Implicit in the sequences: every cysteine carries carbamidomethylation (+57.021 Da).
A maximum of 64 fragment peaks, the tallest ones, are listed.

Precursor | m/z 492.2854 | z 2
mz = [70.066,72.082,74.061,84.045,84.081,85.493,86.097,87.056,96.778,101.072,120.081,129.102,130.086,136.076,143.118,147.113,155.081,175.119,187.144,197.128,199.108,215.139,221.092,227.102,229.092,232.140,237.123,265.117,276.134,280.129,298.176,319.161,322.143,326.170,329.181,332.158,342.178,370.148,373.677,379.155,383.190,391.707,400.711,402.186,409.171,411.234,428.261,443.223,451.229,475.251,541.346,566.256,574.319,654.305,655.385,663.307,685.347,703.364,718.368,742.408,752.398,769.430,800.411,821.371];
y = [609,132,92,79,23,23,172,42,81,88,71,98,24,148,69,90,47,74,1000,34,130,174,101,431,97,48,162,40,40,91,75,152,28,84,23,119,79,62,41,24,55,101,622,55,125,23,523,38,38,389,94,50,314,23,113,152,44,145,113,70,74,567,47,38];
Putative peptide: TINNLPVGR [very high, 99%]
Modified residues: none
Elemental formula: C42H74N14O13
Calculated mass: 982.5560 Da
Error: +0.3 ppm
Matched intensity: 45%
Bond coverage: 6 of 8
Precursor neutral mass: 982.556 Da
Peptide ends: one end was not made by the enzyme
Peaks accounted for:
- 70.07: immonium P
- 72.08: immonium V
- 74.06: a1+
- 86.10: immonium L/I
- 87.06: immonium N
- 175.12: y1+
- 187.14: a2+
- 197.13: b2-H2O+
- 215.14: b2+
- 229.09: internal-NN
- 232.14: y2+
- 329.18: b3+
- 342.18: internal-INN
- 411.23: y4-NH3+
- 428.26: y4+
- 443.22: b4+
- 541.35: y5+
- 655.39: y6+
- 752.40: y7-NH3+
- 769.43: y7+

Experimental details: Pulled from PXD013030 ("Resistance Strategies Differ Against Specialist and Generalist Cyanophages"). The sample: organism: Synechococcus; treatment: cyanophage infection. Proteolytic enzyme: trypsin. Mass spectrometer Q Exactive, fragmentation HCD.